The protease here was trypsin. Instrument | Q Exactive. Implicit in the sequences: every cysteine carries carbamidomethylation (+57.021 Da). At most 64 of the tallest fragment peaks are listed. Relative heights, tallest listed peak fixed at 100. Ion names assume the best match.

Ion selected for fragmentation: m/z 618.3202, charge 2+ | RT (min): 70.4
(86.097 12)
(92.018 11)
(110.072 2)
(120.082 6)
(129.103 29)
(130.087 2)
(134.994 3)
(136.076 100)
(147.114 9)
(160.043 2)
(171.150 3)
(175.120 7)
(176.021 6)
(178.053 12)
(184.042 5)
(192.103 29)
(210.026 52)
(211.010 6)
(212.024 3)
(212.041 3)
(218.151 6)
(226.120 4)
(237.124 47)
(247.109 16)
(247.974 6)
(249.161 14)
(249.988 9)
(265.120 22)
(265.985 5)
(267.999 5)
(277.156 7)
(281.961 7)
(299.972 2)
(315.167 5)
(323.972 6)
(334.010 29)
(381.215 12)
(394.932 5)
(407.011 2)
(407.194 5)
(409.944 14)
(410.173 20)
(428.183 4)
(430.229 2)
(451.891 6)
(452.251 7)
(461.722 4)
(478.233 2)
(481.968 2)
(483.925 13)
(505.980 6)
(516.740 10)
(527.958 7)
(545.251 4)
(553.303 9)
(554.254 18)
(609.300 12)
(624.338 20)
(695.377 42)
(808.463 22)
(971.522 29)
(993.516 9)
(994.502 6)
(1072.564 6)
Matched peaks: 147.11 y1 +K, 218.15 y2 +A, 381.22 y3 +Y, 452.25 y4 +A, 553.30 y5 +T, 277.16 y5^2, 624.34 y6 +A, 695.38 y7 +A, 808.46 y8 +L, 971.52 y9 +Y, 1072.56 y10 +T, 265.12 b2 +YT, 428.18 b3 +Y, 129.10 y1-18, 130.09 y1-17, 247.11 b2-18, 410.17 b3-18, 237.12 a2, 315.17 AATA internal, 407.19 ATAY internal, 86.10 imm L/I, 136.08 imm Y
Shortlist:
1. YTYLAATAYAK (near certain, 99%)
Modified residues: none | Calculated monoisotopic mass: 1234.6234 Da | Precursor mass error: +2.0 ppm | Share of listed intensity explained: 54% | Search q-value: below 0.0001 | Residues whose order the peaks leave open: none